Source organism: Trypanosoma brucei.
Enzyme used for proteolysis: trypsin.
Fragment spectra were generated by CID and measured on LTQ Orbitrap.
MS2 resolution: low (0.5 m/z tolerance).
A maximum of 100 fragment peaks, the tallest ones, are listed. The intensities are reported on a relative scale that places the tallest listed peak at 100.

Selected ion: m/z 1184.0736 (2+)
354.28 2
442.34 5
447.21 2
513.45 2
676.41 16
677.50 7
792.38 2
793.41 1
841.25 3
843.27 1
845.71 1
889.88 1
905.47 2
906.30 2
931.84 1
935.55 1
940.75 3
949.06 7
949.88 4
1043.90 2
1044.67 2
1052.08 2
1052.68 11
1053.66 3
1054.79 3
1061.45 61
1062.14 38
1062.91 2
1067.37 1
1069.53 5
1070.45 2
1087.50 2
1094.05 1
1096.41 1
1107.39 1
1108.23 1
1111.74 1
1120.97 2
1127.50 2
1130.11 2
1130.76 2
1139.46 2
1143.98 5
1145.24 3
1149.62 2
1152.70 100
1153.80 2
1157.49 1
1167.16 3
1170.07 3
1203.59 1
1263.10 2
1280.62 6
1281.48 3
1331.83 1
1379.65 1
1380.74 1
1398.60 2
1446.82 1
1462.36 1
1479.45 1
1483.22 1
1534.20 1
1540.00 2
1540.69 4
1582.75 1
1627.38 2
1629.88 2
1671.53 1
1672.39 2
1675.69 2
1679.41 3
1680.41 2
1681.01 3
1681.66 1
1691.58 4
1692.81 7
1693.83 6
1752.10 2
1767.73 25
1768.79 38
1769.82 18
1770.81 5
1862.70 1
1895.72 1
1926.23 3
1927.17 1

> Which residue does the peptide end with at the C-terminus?
Arginine, symbol R.

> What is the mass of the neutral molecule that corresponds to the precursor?
First m/z − 1.00728, then × 2: 2366.133 Da.

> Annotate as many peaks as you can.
{"442.34": "y4", "676.41": "y6", "1052.68": "y9", "1280.62": "y11", "1767.73": "y15", "1061.45": "y18^2", "1691.58": "b14", "1069.53": "b9-H2O", "677.50": "y6 iso1", "1053.66": "y9 iso1", "1281.48": "y11 iso1"}

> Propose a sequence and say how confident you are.
M(+15.99)VPQKPMC(+57.02)VEVFNDYAPLGR (prob. 0.99)

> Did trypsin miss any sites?
Zero missed sites.

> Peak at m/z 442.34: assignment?
The annotation at m/z 442.34 is y4, which stands for the last 4 residues (PLGR), charge 1+.